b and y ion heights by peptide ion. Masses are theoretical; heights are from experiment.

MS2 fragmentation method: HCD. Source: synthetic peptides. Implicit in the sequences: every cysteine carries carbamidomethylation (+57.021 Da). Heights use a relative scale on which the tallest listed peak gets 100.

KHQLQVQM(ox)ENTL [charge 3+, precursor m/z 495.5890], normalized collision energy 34
132.102 100 y1
197.614 2 b3++
233.150 24 y2
254.156 5 b4++
266.161 14 b2
318.185 11 b5++
367.719 12 b6++
394.220 14 b3
431.748 23 b7++
505.266 28 b8++
507.304 10 b4
569.787 17 b9++
626.809 13 b10++
635.362 17 b5
677.333 4 b11++
734.431 15 b6
862.489 9 b7
1009.525 2 b8

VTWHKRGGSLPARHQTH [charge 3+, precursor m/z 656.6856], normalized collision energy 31
156.077 100 y1
201.123 10 b2
257.124 20 y2
385.183 3 y3
423.720 37 y7++
461.754 7 b8++
505.270 7 b9++
522.242 7 y4
524.262 3 b4
561.812 30 b10++
658.850 7 y12++
722.898 27 y13++
723.907 17 b13++
749.380 7 y6
791.427 47 y14++
792.437 20 b14++
846.433 50 y7
856.466 20 b15++
884.467 53 y15++
906.990 40 b16++
934.991 17 y16++
1122.617 10 b10

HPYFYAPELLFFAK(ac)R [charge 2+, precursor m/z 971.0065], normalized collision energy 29
175.119 11 y1
235.119 100 b2
398.182 4 b3
545.251 4 b4
563.330 3 y4
708.314 4 b5
710.398 8 y5
779.351 3 b6
823.482 4 y6
902.477 9 y14++
936.567 3 y7
1162.662 54 y9
1233.699 15 y10
1396.762 21 y11
1543.831 28 y12
1706.894 24 y13

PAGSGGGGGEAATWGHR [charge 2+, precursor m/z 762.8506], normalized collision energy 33
169.097 67 b2
175.119 50 y1
226.119 63 b3
312.178 17 y2
313.151 40 b4
369.199 70 y3
370.172 10 b5
427.194 10 b6
521.247 7 y10++
549.757 10 y11++
555.279 53 y4
578.268 13 y12++
606.779 23 y13++
650.295 23 y14++
656.326 60 y5
678.806 77 y15++
714.324 60 y16++
727.363 50 y6
798.401 83 y7
869.375 10 b12
927.443 27 y8
970.422 7 b13
984.465 43 y9
1041.486 53 y10
1098.508 60 y11
1155.529 70 y12
1212.550 100 y13
1299.583 43 y14
1350.582 10 b16
1356.604 73 y15
1427.641 30 y16

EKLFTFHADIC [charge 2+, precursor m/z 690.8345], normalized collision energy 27
179.048 100 y1
258.145 12 b2
292.133 29 y2
371.229 34 b3
478.197 7 y4
545.272 19 b9++
601.814 13 b10++
615.255 15 y5
626.313 8 y10++
762.324 13 y6
863.372 21 y7
903.472 7 b7
1010.440 28 y8
1089.536 14 b9
1123.524 31 y9
1202.620 17 b10

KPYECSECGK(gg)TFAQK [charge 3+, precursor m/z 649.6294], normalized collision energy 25
147.113 34 y1
226.155 13 b2
275.171 11 y2
346.208 23 y3
418.735 10 y6++
447.246 15 y7++
447.687 7 b7++
493.277 23 y4
518.261 10 b4
527.261 35 y8++
594.325 62 y5
635.298 10 y10++
677.282 37 b10++
678.292 15 b5
715.314 15 y11++
727.806 10 b11++
765.324 18 b6
779.835 13 y12++
801.340 14 b12++
836.462 9 y6
836.858 30 b13++
861.367 22 y13++
893.484 42 y7
900.888 41 b14++
909.893 100 y14++
1053.515 27 y8
1054.397 15 b8
1111.418 11 b9

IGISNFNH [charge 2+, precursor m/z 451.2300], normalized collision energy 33
156.077 57 y1
171.113 39 b2
270.120 53 y2
284.197 3 b3
366.177 2 y6++
371.229 5 b4
417.188 27 y3
531.231 22 y4
618.263 100 y5
731.347 17 y6
788.369 93 y7

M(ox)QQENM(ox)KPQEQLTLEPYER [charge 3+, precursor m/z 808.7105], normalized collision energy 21
276.101 50 b2
404.160 17 b3
533.202 17 b4
564.278 83 y4
693.320 67 y5
702.798 50 b11++
751.878 33 y12++
759.340 67 b12++
806.404 67 y6
809.864 33 b13++
815.925 17 y13++
866.406 17 b14++
907.452 100 y7
930.927 50 b15++
946.465 33 y15++
1010.986 33 y16++
1020.536 33 y8
1075.015 50 y17++

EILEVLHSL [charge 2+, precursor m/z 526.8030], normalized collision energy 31
110.071 33 immonium H
132.102 53 y1
243.134 93 b2
356.193 100 y3
469.277 47 y4
568.345 70 y5
697.388 87 y6
810.472 80 y7